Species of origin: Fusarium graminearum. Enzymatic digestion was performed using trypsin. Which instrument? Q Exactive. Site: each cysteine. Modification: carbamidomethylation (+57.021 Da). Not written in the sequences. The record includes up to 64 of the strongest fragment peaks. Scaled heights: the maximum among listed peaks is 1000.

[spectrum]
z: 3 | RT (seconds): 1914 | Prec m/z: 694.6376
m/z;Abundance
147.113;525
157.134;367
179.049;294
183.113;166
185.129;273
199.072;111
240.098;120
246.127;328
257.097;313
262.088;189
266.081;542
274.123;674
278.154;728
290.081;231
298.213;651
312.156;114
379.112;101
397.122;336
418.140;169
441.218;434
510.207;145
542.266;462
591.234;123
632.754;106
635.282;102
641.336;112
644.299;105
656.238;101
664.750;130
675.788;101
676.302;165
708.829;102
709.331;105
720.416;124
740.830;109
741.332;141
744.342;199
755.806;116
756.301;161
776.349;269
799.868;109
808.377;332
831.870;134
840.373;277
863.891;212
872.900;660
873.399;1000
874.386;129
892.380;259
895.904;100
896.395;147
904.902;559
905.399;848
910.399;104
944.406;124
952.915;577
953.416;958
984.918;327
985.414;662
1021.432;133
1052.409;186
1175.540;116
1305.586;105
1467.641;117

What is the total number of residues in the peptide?
16 amino acid residues.

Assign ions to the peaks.
873.40 (y14-CH4SO++ iso1); 953.42 (y15-CH4SO++ iso1); 905.40 (y14++ iso1); 278.15 (y2+); 274.12 (b2+); 985.41 (y15++ iso1); 872.90 (y14-CH4SO++); 952.92 (y15-CH4SO++); 904.90 (y14++); 147.11 (y1+); 542.27 (y4+); 441.22 (y3+); 808.38 (y13-CH4SO++); 246.13 (a2+); 984.92 (y15++); 840.37 (y13++); 776.35 (y12++); 418.14 (int(CEQ)); 676.30 (y10++); 896.40 (y14-NH3++); 741.33 (y11++ iso1); 831.87 (y13-NH3++); 641.34 (y5+); 740.83 (y11++); 709.33 (y11-CH4SO++ iso1); 708.83 (y11-CH4SO++)

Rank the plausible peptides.
1. LCEQAERYDEM[Oxidation]VTYMK, 0.99

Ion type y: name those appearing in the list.
y1, y2, y3, y4, y5, y10, y11, y12, y13, y14 and y15.

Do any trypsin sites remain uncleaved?
Uncut after R7; total 1.

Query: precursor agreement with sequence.
The calculated m/z comes out at 694.6374, for an error of +0.3 ppm.

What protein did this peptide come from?
14-3-3 domain-containing protein (FUG_LOCUS257635, A0A4E9ECY4, Gibberella zeae), residues 32 to 47.